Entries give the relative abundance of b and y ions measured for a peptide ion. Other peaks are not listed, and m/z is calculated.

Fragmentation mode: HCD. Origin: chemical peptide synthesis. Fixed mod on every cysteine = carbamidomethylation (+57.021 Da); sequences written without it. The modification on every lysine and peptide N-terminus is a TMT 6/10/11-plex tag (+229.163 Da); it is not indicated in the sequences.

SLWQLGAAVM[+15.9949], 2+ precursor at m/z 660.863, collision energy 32
166.053 79 [y1]
265.122 48 [y2]
317.202 4 [b1]
336.159 9 [y3]
407.196 2 [y4]
430.286 13 [b2]
464.217 2 [y5]
577.301 2 [y6]
616.366 23 [b3]
744.424 78 [b4]
857.508 33 [b5]
914.530 49 [b6]
985.567 71 [b7]
1056.604 100 [b8]
1155.672 23 [b9]

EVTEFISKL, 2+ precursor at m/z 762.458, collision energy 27
359.213 56 [b1]
458.281 43 [b2]
489.360 15 [y2]
559.329 20 [b3]
576.392 44 [y3]
688.371 34 [b4]
689.476 20 [y4]
696.911 100 [b8(2+)]
835.440 22 [b5]
836.544 27 [y5]
948.524 29 [b6]
965.587 14 [y6]
1035.556 8 [b7]
1066.635 28 [y7]
1165.703 27 [y8]

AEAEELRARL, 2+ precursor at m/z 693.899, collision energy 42
132.102 2 [y1]
288.203 24 [y2]
301.207 76 [b1]
359.240 39 [y3]
379.238 4 [y6(2+)]
430.250 88 [b2]
479.277 8 [y8(2+)]
501.287 47 [b3]
514.782 27 [b7(2+)]
515.341 8 [y4]
550.301 8 [b8(2+)]
630.330 80 [b4]
757.468 8 [y6]
759.372 100 [b5]
872.456 25 [b6]
957.548 10 [y8]
1028.557 6 [b7]
1086.590 4 [y9]

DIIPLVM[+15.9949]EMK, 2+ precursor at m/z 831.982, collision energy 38
345.197 60 [b1]
376.276 19 [y1]
458.281 99 [b2]
507.316 20 [y2]
546.803 4 [y7(2+)]
571.365 100 [b3]
603.345 1 [y8(2+)]
636.359 12 [y3]
668.418 5 [b4]
781.502 14 [b5]
783.394 5 [y4]
880.570 9 [b6]
882.463 3 [y5]
1027.606 3 [b7]
1092.599 15 [y7]
1205.683 2 [y8]

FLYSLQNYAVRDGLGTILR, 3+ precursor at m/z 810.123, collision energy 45
175.119 100 [y1]
288.203 10 [y2]
377.239 67 [b1]
401.287 5 [y3]
490.323 51 [b2]
559.356 7 [y5]
653.386 46 [b3]
729.462 99 [y7]
740.418 56 [b4]
844.489 23 [y8]
850.454 6 [b12(2+)]
853.502 18 [b5]
981.561 14 [b6]
1095.604 12 [b7]

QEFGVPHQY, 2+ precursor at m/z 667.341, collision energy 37
182.081 3 [y1]
310.140 2 [y2]
358.229 9 [b1]
447.199 5 [y3]
487.271 19 [b2]
512.774 1 [b7(2+)]
544.251 3 [y4]
634.340 17 [b3]
691.361 100 [b4]
790.430 65 [b5]
887.482 1 [b6]
1024.541 2 [b7]

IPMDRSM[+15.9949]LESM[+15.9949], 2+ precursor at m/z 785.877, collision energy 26
166.053 4 [y1]
253.085 7 [y2]
343.254 100 [b1]
538.775 3 [b7(2+)]
614.754 8 [y10(2+)]
659.838 17 [b9(2+)]
686.374 22 [b4]
703.354 16 [b10(2+)]
885.380 17 [y7]
1189.627 2 [b8]
1228.501 95 [y10]